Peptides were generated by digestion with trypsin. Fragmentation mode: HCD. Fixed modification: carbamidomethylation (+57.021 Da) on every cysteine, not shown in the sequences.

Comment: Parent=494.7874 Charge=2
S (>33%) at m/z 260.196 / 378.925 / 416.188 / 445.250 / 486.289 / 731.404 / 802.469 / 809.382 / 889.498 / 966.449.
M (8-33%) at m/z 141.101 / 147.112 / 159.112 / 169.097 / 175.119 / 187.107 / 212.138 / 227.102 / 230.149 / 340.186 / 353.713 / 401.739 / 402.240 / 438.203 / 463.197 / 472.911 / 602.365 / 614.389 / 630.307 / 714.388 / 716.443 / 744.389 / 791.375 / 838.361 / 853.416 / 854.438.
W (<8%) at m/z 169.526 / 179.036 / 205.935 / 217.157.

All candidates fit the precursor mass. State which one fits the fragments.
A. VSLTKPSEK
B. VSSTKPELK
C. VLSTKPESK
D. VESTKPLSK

VSSTKPELK, option B. Matched b and y ions: 6 for A, 9 for B, 3 for C and 3 for D.

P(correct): 99%
Ions assigned:
147.112  y1
159.112  a2
169.097  b2-H2O
187.107  b2
212.138  internal TK-H2O
227.102  internal PE
230.149  internal TK
260.196  y2
340.186  internal PEL
401.739  y7++
402.240  y7++ M+1
445.250  y8++
486.289  y4
614.389  y5
802.469  y7
889.498  y8